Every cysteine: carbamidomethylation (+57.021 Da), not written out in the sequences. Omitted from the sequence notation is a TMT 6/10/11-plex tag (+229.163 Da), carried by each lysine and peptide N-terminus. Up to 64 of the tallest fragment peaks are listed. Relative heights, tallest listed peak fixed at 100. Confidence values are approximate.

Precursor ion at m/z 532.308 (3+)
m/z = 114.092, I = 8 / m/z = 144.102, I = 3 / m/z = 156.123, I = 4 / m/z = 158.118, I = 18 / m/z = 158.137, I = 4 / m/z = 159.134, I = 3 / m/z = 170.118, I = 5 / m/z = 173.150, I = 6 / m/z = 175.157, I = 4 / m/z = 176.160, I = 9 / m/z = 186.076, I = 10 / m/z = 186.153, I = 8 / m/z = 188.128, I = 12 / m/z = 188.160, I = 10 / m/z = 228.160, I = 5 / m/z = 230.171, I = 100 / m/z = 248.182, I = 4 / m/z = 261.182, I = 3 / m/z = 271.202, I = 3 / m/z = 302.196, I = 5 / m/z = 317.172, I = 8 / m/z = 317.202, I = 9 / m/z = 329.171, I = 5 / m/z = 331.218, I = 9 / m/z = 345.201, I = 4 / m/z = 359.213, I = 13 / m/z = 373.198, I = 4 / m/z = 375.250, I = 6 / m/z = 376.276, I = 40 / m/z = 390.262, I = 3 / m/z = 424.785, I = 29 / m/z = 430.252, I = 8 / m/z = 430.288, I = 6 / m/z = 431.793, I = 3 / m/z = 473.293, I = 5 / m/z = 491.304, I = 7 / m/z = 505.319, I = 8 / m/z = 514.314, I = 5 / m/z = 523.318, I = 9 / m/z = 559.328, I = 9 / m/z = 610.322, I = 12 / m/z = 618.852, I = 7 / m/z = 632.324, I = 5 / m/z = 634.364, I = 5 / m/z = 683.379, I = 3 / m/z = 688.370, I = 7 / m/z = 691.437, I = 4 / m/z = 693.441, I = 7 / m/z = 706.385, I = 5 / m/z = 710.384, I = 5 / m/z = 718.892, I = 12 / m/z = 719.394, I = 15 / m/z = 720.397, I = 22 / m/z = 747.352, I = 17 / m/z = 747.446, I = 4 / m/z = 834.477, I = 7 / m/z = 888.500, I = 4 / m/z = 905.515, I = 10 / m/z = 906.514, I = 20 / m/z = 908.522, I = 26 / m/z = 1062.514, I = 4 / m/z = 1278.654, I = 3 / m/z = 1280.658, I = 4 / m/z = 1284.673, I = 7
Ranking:
#1 EAW[+15.9949]DKDK, probability 0.90
Modified residues: oxidation on W3
Monoisotopic mass: 1593.8971 Da
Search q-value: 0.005
From protein: Nebulin (Neb, A0A571BF58)
Neutral mass: 1593.902 Da
Order not fixed by the main ion series: none
What each peak is:
- 376.28: y1
- 491.30: y2
- 424.79: y3²⁺
- 618.85: y6²⁺
- 359.21: b1
- 430.25: b2
- 632.32: b3
- 747.35: b4
- 610.32: b6²⁺
- 473.29: y2-H2O
- 331.22: a1
- 230.17: cleaved tag

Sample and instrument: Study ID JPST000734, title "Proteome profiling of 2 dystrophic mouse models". Species: Mus musculus. Sample conditions: strain: C57BL/6 background; material: tibialis anterior muscle; health: mixed: healthy and Duchenne muscular dystrophy models; time: 80 weeks of age; multiplexed genotypes: wild type, mdx, mdx52 (3 mice each); fraction: IEF fraction 56. Cleaved with trypsin. Instrument: Q Exactive; fragmentation: HCD.